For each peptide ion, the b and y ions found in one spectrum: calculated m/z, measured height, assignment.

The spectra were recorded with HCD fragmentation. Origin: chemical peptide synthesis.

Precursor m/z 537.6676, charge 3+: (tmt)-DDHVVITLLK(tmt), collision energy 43
299.145 = 889 b3++
345.197 = 50 b1
348.679 = 460 b4++
376.276 = 460 y1
398.214 = 150 b5++
454.756 = 10 b6++
460.224 = 579 b2
489.360 = 440 y2
597.283 = 999 b3
602.444 = 180 y3
696.351 = 150 b4
703.492 = 200 y4
795.420 = 40 b5
816.576 = 90 y5
915.644 = 20 y6

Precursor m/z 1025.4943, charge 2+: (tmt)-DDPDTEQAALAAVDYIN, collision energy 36
133.061 = 103 y1
246.145 = 138 y2
345.197 = 241 b1
460.224 = 999 b2
672.304 = 448 b4
773.352 = 413 b5
902.394 = 413 b6
1030.453 = 379 b7
1101.490 = 310 b8
1172.527 = 620 b9
1285.611 = 172 b10
1356.648 = 69 b11
1427.685 = 34 b12

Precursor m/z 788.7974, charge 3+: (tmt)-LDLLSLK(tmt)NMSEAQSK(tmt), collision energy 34
343.254 = 547 b1
376.276 = 428 y1
458.281 = 999 b2
463.308 = 333 y2
571.365 = 285 b3
591.366 = 214 y3
621.415 = 357 b7++
662.403 = 357 y4
678.437 = 333 b8++
684.449 = 285 b4
740.913 = 214 y9++
743.957 = 285 b9++
771.481 = 166 b5
787.473 = 190 b10++
791.446 = 166 y5
797.455 = 119 y10++
840.971 = 262 y11++
851.994 = 262 b11++
878.478 = 238 y6
884.565 = 71 b6
887.513 = 143 b12++
897.513 = 143 y12++
951.542 = 143 b13++
954.055 = 380 y13++
995.058 = 48 b14++
1009.519 = 71 y7
1011.569 = 238 y14++
1123.562 = 119 y8

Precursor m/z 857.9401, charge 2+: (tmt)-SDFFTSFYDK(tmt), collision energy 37
317.202 = 140 b1
376.276 = 999 y1
432.229 = 919 b2
491.303 = 200 y2
579.298 = 370 b3
654.366 = 220 y3
726.366 = 300 b4
801.434 = 150 y4
827.414 = 190 b5
888.466 = 200 y5
914.446 = 190 b6
989.514 = 180 y6
1061.514 = 110 b7
1136.583 = 100 y7
1224.578 = 60 b8
1283.651 = 110 y8
1339.604 = 190 b9
1398.678 = 40 y9

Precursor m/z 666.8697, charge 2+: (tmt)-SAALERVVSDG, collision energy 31
191.066 = 20 y2
278.098 = 30 y3
317.202 = 50 b1
377.167 = 10 y4
388.239 = 40 b2
429.256 = 90 b6++
459.276 = 50 b3
478.790 = 30 b7++
528.324 = 70 b8++
571.840 = 40 b9++
572.361 = 80 b4
629.354 = 999 b10++
632.336 = 60 y6
701.403 = 70 b5
761.379 = 10 y7
874.463 = 10 y8
945.500 = 20 y9
1016.537 = 30 y10

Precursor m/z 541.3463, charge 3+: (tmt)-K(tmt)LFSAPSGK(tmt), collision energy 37
294.218 = 180 b1++
309.195 = 320 y4++
350.760 = 230 b2++
376.276 = 200 y1
424.294 = 480 b3++
433.297 = 240 y2
467.810 = 699 b4++
503.328 = 490 b5++
520.329 = 450 y3
587.428 = 100 b1
595.371 = 30 b7++
617.382 = 999 y4
623.882 = 40 b8++
688.419 = 180 y5
700.512 = 60 b2
775.451 = 240 y6
847.581 = 90 b3
922.520 = 110 y7
934.613 = 120 b4
1005.650 = 130 b5
1035.604 = 60 y8

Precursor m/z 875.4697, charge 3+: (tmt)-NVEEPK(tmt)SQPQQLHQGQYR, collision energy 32
175.119 = 210 y1
338.182 = 90 y2
344.213 = 200 b1
394.694 = 30 y6++
443.282 = 130 b2
523.262 = 220 y4
572.324 = 230 b3
578.342 = 260 b6++
621.858 = 270 b7++
627.821 = 260 y10++
651.321 = 190 y5
685.888 = 999 b8++
701.367 = 569 b4
735.366 = 30 y12++
788.380 = 310 y6
798.443 = 210 b10++
862.473 = 340 b11++
901.464 = 160 y7
919.015 = 300 b12++
962.521 = 749 y14++
987.544 = 180 b13++
1027.042 = 190 y15++
1029.522 = 120 y8
1051.573 = 90 b14++
1091.564 = 110 y16++
1141.098 = 90 y17++
1157.581 = 40 y9
1225.645 = 170 b17++
1254.634 = 380 y10
1370.768 = 50 b8
1469.724 = 40 y12

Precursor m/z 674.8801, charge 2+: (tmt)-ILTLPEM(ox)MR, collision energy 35
175.119 = 490 y1
306.159 = 140 y2
343.254 = 999 b1
453.195 = 120 y3
456.338 = 460 b2
557.386 = 470 b3
670.470 = 869 b4
679.290 = 150 y5
792.374 = 60 y6
893.422 = 90 y7
896.565 = 270 b6
1006.506 = 170 y8
1043.601 = 40 b7
1174.641 = 20 b8

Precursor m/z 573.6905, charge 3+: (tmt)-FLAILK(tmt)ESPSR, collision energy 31
175.119 = 320 y1
262.151 = 20 y2
359.204 = 90 y3
377.239 = 200 b1
446.236 = 599 y4
466.772 = 50 y6++
490.323 = 150 b2
523.314 = 80 y7++
561.360 = 240 b3
572.897 = 250 b6++
575.278 = 50 y5
579.856 = 110 y8++
615.374 = 200 y9++
637.418 = 999 b7++
671.916 = 390 y10++
674.444 = 180 b4
680.934 = 549 b8++
772.976 = 480 b10++
787.528 = 40 b5
932.536 = 40 y6
1045.620 = 40 y7
1342.826 = 20 y10

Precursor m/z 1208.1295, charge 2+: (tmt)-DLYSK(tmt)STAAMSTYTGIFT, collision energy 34
267.134 = 190 y2
345.197 = 270 b1
458.281 = 120 b2
621.345 = 90 b3
698.398 = 579 b9++
763.918 = 509 b10++
807.434 = 470 b11++
857.958 = 509 b12++
939.490 = 270 b13++
990.013 = 360 b14++
1018.524 = 999 b15++
1075.066 = 170 b16++
1253.714 = 110 b7
1395.788 = 160 b9

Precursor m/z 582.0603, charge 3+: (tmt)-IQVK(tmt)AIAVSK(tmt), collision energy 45
343.254 = 689 b1
376.276 = 490 y1
463.308 = 799 y2
464.323 = 659 b4++
471.313 = 999 b2
499.842 = 669 b5++
556.384 = 450 b6++
562.376 = 390 y3
570.381 = 400 b3
587.900 = 90 y7++
591.902 = 310 b7++
633.413 = 699 y4
637.434 = 80 y8++
641.437 = 120 b8++
684.953 = 30 b9++
701.463 = 120 y9++
746.497 = 290 y5
817.534 = 360 y6
927.639 = 160 b4
998.676 = 130 b5
1111.760 = 70 b6
1174.792 = 40 y7
1182.797 = 60 b7

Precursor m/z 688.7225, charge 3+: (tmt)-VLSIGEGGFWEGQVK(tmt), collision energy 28
302.205 = 30 y3++
329.239 = 90 b1
376.276 = 909 y1
395.237 = 30 y5++
442.323 = 80 b2
475.344 = 549 y2
488.277 = 170 y6++
529.355 = 60 b3
603.403 = 150 y3
642.439 = 170 b4
660.424 = 999 y4
699.460 = 80 b5
789.467 = 440 y5
828.503 = 180 b6
885.524 = 80 b7
942.546 = 480 b8
975.546 = 160 y6
1089.614 = 709 b9
1275.693 = 160 b10
1461.758 = 30 b12